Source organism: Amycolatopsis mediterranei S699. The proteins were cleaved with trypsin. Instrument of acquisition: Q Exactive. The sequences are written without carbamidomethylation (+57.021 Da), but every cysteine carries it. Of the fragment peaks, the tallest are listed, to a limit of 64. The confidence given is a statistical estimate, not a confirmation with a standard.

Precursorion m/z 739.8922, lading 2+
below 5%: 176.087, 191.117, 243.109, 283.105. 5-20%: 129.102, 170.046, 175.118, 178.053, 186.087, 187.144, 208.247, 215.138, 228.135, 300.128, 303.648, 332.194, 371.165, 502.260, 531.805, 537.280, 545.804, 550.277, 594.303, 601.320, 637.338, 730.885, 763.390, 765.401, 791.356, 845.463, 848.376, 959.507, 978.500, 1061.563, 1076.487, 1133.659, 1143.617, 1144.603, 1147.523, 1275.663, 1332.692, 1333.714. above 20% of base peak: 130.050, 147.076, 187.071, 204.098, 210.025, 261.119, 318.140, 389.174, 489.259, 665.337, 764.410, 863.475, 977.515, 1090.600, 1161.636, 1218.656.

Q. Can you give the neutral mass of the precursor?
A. 1477.770 Da, where the mass equals 2 times (m/z − 1.00728).

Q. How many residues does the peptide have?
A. Peptide length = 17 residues.

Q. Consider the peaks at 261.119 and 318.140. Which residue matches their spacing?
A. The interval measures 57.021 and matches glycine (G), residue mass 57.021.

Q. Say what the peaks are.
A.
147.076 y_1
204.098 y_2
261.119 y_3
318.140 y_4
389.174 y_5
502.260 y_6
215.138 b_2
537.280 b_6
594.303 b_7
665.337 b_8
764.410 b_9
863.475 b_10
977.515 b_11
489.259 b_11++
1090.600 b_12
545.804 b_12++
1161.636 b_13
1218.656 b_14
1275.663 b_15
1332.692 b_16
130.050 y_1-NH3
186.087 y_2-H2O
187.071 y_2-NH3
243.109 y_3-H2O
300.128 y_4-H2O
845.463 b_10-H2O
959.507 b_11-H2O
1143.617 b_13-H2O
1144.603 b_13-NH3
601.320 b_14-NH3++
187.144 a_2
637.338 a_8
730.885 precursor-H2O++
228.135 internal NL

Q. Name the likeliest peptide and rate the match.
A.
#1 TLGAGHGAVVNLAGGGQ (almost certain)

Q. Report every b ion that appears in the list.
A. b2, b6, b7, b8, b9, b10, b11, b12, b13, b14, b15 and b16.

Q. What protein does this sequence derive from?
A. NADH-quinone oxidoreductase (RAM_02695, A0A9R0NR27), residues 807 to 823.

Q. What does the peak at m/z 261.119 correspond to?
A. m/z 261.119 is y_3: the last 3 residues (GGQ), charge 1+.

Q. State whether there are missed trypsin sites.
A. There are none.